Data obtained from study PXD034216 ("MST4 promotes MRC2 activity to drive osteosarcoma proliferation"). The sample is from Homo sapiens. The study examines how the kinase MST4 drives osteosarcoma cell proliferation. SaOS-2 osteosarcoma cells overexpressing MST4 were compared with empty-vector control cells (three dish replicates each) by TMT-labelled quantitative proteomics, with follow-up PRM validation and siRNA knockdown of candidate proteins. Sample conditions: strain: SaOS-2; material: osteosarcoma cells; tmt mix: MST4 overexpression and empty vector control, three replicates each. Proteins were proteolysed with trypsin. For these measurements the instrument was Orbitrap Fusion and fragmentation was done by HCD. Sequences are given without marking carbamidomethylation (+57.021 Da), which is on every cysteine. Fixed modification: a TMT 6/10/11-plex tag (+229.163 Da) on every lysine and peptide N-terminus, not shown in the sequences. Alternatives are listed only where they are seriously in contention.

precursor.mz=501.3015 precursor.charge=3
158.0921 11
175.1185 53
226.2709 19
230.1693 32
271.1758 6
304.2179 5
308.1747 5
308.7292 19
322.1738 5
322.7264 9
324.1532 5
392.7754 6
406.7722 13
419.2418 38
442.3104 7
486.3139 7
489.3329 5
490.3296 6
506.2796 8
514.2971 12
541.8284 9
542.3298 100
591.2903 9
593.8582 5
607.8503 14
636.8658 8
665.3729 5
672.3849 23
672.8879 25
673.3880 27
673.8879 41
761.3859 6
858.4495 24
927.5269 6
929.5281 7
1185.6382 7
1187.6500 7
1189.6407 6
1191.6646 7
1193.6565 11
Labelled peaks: 175.1185 [y1 +R]; 419.2418 [y3 +ML]; 591.2903 [y5 +GD]; 858.4495 [y8 +PAV]; 322.7264 [b2²⁺ +GK]; 406.7722 [b4²⁺ +PA]; 542.3298 [b7²⁺ +VGD]; 607.8503 [b8²⁺ +M]; 158.0921 [y1-NH3]; 271.1758 [y2-NH3]; 230.1693 [whole tag]
Call: GKPAVGDMLR
Match probability: 99%
Also possible: none in contention
Formula: C60[13C]8H118N16[15N]2O17S
Cleavages seen: 6 of 9
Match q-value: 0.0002
Source protein: FMR1-interacting protein NUFIP2 (NUFIP2, Q7Z417)
Residues: 292-301
Organism: Homo sapiens
Stretches of unproven order: G1-K2, P3-A4, G6-D7